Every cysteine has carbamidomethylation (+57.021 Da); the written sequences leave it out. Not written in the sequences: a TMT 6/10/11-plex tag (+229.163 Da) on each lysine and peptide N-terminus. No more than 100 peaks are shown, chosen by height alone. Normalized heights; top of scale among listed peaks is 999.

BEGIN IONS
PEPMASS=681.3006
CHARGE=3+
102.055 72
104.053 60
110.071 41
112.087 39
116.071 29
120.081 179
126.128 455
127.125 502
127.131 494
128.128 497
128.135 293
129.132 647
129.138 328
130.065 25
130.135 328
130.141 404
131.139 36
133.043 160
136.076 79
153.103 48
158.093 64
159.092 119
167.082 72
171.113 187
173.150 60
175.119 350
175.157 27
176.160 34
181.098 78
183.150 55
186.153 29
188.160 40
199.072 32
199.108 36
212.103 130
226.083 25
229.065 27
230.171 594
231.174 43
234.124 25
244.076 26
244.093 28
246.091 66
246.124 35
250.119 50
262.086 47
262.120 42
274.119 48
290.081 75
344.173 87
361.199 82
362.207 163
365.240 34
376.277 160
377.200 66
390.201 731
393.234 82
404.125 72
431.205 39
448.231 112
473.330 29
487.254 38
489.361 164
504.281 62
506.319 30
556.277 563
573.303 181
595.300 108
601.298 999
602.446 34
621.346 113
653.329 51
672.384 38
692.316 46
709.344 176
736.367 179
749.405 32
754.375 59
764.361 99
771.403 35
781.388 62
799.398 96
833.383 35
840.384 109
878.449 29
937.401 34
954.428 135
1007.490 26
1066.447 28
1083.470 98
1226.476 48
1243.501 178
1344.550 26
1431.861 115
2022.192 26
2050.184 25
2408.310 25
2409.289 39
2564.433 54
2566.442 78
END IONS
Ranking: {"CPNPTCENMNFSWR": "firm, 99%"}
Modified residues: only the fixed ones; Formula: C83[13C]4H129N24[15N]O26S3; Precursor error: -0.4 ppm; Matched intensity: 78%; Bond coverage: 13 of 13; Protein's organism: Homo sapiens; Precursor neutral mass: 2040.880 Da
Peak labels: 102.055 [imm E], 104.053 [imm M], 112.087 [imm R-NH3], 120.081 [imm F], 126.128 [reporter ion], 127.125 [reporter ion], 127.131 [reporter ion], 128.128 [reporter ion], 128.135 [reporter ion], 129.132 [reporter ion], 129.138 [reporter ion], 130.135 [reporter ion], 130.141 [reporter ion], 131.139 [reporter ion], 133.043 [imm C(cam)], 158.093 [y1-NH3], 159.092 [imm W], 171.113 [PT-CO internal], 175.119 [y1], 181.098 [PT-H2O internal], 199.108 [PT internal], 212.103 [PN internal], 226.083 [EN-H2O internal], 230.171 [whole tag], 231.174 [whole tag isotope], 234.124 [NF-CO internal], 244.076 [TC-H2O internal], 244.093 [EN internal], 246.091 [NM internal], 246.124 [SW-CO internal], 262.086 [TC internal], 262.120 [NF internal], 274.119 [SW internal], 290.081 [CE internal], 344.173 [y2-NH3], 361.199 [y2], 362.207 [a1], 390.201 [b1], 404.125 [CEN internal], 431.205 [y3-NH3], 448.231 [y3], 487.254 [b2], 573.303 [a3], 595.300 [y4], 601.298 [b3], 692.316 [y5-NH3], 709.344 [y5], 771.403 [a5], 781.388 [b5-H2O], 799.398 [b5], 840.384 [y6], 937.401 [y7-NH3], 954.428 [y7], 1066.447 [y8-NH3], 1083.470 [y8], 1226.476 [y9-NH3], 1243.501 [y9], 1344.550 [y10]

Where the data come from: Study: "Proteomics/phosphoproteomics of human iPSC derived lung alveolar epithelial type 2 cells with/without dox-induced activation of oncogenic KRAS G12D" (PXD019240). Sample organism: Homo sapiens. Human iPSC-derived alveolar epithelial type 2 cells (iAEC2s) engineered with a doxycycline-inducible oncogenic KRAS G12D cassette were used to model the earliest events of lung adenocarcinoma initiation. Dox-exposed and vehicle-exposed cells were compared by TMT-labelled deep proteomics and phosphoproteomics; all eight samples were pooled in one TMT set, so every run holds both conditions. The sample: strain: iPSC line with NKX2-1 GFP and SFTPC tdTomato reporters; material: iPSC-derived alveolar epithelial type 2 cells; genotype: doxycycline-inducible KRAS G12D in AAVS1; extract: whole proteome; tmt mix: doxycycline vs vehicle. Cleavage enzyme: trypsin. Measurements were performed with Q Exactive HF-X as the instrument. The software merged each recognised isotope cluster into one peak at charge 1.